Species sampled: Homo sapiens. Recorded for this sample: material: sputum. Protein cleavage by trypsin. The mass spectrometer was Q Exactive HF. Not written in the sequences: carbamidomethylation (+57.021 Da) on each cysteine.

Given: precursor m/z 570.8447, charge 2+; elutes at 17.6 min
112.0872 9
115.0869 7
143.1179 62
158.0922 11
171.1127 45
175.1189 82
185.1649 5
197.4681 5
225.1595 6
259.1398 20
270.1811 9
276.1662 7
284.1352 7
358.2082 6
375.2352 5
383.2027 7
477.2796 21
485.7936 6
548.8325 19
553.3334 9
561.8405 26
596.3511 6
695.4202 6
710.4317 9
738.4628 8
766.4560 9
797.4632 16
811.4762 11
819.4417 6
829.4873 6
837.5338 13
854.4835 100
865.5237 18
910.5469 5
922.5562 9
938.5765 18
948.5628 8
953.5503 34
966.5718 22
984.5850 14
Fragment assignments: 175.1189 = y1+; 276.1662 = y2+; 375.2352 = y3+; 485.7936 = y9++; 171.1127 = b2+; 270.1811 = b3+; 766.4560 = b8+; 865.5237 = b9+; 966.5718 = b10+; 158.0922 = y1-NH3+; 259.1398 = y2-NH3+; 358.2082 = y3-NH3+; 710.4317 = y6-NH3+; 797.4632 = y7-NH3+; 854.4835 = y8-NH3+; 953.5503 = y9-NH3+; 477.2796 = y9-NH3++; 948.5628 = b10-H2O+; 143.1179 = a2+; 738.4628 = a8+; 837.5338 = a9+; 938.5765 = a10+; 561.8405 = prec-H2O++; 112.0872 = imm(R-NH3)
ID: GLVGSRPVVTR [almost certain]
Mods: none | Mass error: -2.3 ppm | Bonds covered: 5 of 10 | Protein match: Mucin-5B (MUC5B, Q9HC84) | Order not fixed by the main ion series: G1-L2, G4-V8